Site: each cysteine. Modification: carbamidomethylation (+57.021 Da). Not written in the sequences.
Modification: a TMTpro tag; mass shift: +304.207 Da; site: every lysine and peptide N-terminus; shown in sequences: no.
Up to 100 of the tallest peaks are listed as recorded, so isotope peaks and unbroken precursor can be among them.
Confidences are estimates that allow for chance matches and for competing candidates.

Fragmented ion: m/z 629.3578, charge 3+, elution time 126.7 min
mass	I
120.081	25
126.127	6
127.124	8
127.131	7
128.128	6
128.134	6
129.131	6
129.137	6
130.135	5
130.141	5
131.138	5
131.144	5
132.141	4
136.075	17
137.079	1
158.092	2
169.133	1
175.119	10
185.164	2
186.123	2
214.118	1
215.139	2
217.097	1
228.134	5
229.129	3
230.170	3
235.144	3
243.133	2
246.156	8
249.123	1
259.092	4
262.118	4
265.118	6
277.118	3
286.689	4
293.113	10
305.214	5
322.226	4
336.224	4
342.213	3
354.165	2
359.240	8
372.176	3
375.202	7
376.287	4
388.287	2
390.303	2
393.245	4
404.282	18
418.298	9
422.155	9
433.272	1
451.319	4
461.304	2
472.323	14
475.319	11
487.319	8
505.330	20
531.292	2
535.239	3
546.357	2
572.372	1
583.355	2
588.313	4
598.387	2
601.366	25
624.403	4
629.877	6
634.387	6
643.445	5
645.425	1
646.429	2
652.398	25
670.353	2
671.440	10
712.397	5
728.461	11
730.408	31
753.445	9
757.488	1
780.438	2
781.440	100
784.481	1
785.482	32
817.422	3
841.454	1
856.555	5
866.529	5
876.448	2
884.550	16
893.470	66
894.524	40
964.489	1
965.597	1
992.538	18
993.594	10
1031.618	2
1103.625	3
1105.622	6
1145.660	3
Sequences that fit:
#1 VTFELVYEELLAR (0.99)
Molecular formula: C82[13C]7H141N17[15N]2O25
Calculated monoisotopic mass: 1885.0522 Da
Precursor mass error: -0.3 ppm
Explained intensity: 76%
Bonds covered: 12 of 12
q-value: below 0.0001
From protein: Inter-alpha-trypsin inhibitor heavy chain H4 (ITIH4, Q3T052)
Protein positions: 141-153
Protein's organism: Bos taurus
Measured neutral mass: 1885.052 Da
Identified fragments: 781.44 (b4) | 893.47 (y7) | 894.52 (b5) | 730.41 (y6) | 652.40 (b3) | 601.37 (y5) | 120.08 (imm. F) | 505.33 (b2) | 404.28 (b1) | 992.54 (y8) | 136.08 (imm. Y) | 472.32 (y4) | 175.12 (y1) | 993.59 (b6) | 293.11 (int. YE) | 753.45 (a4) | 422.16 (int. YEE) | 359.24 (y3) | 487.32 (b2-H2O) | 127.12 (reporter) | 246.16 (y2) | 127.13 (reporter) | 634.39 (b3-H2O) | 265.12 (int. YE-CO) | 1105.62 (y9) | 128.13 (reporter) | 126.13 (reporter) | 129.13 (reporter) | 128.13 (reporter) | 129.14 (reporter) | 130.14 (reporter) | 131.14 (reporter) | 305.21 (cleaved tag) | 130.14 (reporter) | 131.14 (reporter) | 712.40 (y6-H2O) | 866.53 (a5) | 624.40 (a3) | 132.14 (reporter) | 376.29 (a1) | 259.09 (int. EE) | 535.24 (int. YEEL) | 229.13 (y2-NH3) | 342.21 (y3-NH3) | 372.18 (int. EEL) | 277.12 (int. FE) | 583.36 (y5-H2O) | 243.13 (int. EL) | 876.45 (y7-NH3) | 158.09 (y1-NH3) | 215.14 (int. EL-CO) | 354.17 (int. EEL-H2O) | 137.08 (imm. Y iso1) | 965.60 (a6) | 249.12 (int. TF)

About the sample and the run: Species sampled: Mus musculus. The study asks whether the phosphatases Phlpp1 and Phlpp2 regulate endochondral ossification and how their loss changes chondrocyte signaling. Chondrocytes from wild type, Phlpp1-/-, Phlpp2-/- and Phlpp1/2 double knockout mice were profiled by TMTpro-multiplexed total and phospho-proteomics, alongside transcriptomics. Sample details: material: chondrocytes; extract: total protein (unenriched); fraction: 09. The sample was digested using trypsin. Instrument for these spectra: Orbitrap Fusion Lumos.